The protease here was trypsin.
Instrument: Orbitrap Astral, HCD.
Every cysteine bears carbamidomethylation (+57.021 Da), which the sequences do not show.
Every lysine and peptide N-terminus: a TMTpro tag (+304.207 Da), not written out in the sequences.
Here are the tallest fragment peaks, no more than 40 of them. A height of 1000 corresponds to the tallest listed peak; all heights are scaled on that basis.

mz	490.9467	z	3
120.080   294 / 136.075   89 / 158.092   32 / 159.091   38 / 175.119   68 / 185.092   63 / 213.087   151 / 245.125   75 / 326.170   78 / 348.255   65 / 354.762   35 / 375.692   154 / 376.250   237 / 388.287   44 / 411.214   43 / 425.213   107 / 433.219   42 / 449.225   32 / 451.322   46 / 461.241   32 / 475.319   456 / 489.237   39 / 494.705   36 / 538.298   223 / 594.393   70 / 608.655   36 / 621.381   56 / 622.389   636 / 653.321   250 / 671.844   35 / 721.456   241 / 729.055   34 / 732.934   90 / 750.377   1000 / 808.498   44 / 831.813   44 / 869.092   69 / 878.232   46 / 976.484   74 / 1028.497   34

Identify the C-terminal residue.
Arginine, symbol R.

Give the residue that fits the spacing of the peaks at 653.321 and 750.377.
Gap: 97.056 | Match: proline (P) | Residue mass: 97.053

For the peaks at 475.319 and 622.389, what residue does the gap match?
A gap of 147.070 fits phenylalanine (F), residue mass 147.068.

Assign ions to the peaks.
| m/z | ion |
|---|---|
| 175.119 | y1 |
| 425.213 | y3 |
| 538.298 | y4 |
| 653.321 | y5 |
| 750.377 | y6 |
| 375.692 | y6^2+ |
| 376.250 | b1 |
| 475.319 | b2 |
| 622.389 | b3 |
| 721.456 | b4 |
| 158.092 | y1-NH3 |
| 245.125 | y2-NH3 |
| 348.255 | a1 |
| 594.393 | a3 |
| 185.092 | int PD-CO |
| 213.087 | int PD |
| 326.170 | int PDI |
| 489.237 | int PDIY |
| 120.080 | immonium F |
| 136.075 | immonium Y |

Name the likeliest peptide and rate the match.
AVFVPDIYSR
Probability correct: 99%

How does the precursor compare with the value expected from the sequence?
Expected m/z 490.9474; deviation -1.4 ppm.

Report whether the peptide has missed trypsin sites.
None were missed.